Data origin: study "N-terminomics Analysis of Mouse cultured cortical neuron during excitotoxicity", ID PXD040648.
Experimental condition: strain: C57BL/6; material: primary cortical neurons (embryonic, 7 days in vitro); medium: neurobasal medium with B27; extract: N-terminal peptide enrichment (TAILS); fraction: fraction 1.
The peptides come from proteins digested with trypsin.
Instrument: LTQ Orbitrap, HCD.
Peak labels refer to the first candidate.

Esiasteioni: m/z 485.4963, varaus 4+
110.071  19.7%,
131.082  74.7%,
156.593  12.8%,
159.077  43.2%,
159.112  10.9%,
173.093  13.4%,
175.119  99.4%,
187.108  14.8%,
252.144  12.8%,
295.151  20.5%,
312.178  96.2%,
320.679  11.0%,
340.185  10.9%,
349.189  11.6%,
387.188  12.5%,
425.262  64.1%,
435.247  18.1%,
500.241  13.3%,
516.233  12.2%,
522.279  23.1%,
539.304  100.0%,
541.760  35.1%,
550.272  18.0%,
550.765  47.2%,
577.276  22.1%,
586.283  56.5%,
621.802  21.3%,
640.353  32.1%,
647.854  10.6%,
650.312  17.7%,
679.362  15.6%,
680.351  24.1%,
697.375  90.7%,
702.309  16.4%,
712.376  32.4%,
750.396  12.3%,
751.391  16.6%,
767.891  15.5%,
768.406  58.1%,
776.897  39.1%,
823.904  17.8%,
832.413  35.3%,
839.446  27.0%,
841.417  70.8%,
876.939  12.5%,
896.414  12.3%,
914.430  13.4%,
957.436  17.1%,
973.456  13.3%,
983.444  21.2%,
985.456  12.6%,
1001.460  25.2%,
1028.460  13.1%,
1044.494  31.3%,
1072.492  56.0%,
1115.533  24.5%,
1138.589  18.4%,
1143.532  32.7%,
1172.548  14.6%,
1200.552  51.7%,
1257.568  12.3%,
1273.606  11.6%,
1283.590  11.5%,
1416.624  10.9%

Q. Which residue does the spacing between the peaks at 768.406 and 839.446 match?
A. A gap of 71.040 fits alanine (A), residue mass 71.037.

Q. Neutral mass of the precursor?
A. It is 1937.956 Da, since (m/z − 1.00728) × 4 gives that value.

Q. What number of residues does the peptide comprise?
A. 18 residues long.

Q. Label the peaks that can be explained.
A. [(175.119, "y1 +R"), (312.178, "y2 +H"), (156.593, "y2 2+"), (425.262, "y3 +L"), (539.304, "y4 +N"), (640.353, "y5 +T"), (320.679, "y5 2+"), (697.375, "y6 +G"), (349.189, "y6 2+"), (768.406, "y7 +A"), (839.446, "y8 +A"), (1138.589, "y11 +PTT"), (647.854, "y12 2+ +R"), (712.376, "y13 2+ +E"), (776.897, "y14 2+ +E"), (841.417, "y15 2+ +E"), (876.939, "y16 2+ +A"), (187.108, "b2 +(me2)-AS"), (387.188, "b4 +AE"), (516.233, "b5 +E"), (500.241, "b9 2+"), (550.765, "b10 2+ +T"), (586.283, "b11 2+ +A"), (621.802, "b12 2+ +A"), (650.312, "b13 2+ +G"), (295.151, "y2-NH3"), (522.279, "y4-NH3"), (679.362, "y6-H2O"), (680.351, "y6-NH3"), (340.185, "y6-H2O 2+"), (750.396, "y7-H2O"), (751.391, "y7-NH3"), (767.891, "y14-H2O 2+"), (832.413, "y15-H2O 2+"), (541.760, "b10-H2O 2+"), (577.276, "b11-H2O 2+"), (159.112, "a2"), (131.082, "internal SA-CO"), (159.077, "internal SA"), (173.093, "internal TA"), (110.071, "imm H")]

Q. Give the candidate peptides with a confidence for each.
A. (me2)-ASAEEERPTTAAGTNLHR, high

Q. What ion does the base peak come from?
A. m/z 539.304: y4, the last 4 residues (NLHR), charge 1+.

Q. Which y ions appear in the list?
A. y1, y2, y3, y4, y5, y6, y7, y8, y11, y12, y13, y14, y15 and y16.

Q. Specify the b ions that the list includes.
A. b2, b4, b5, b9, b10, b11, b12 and b13.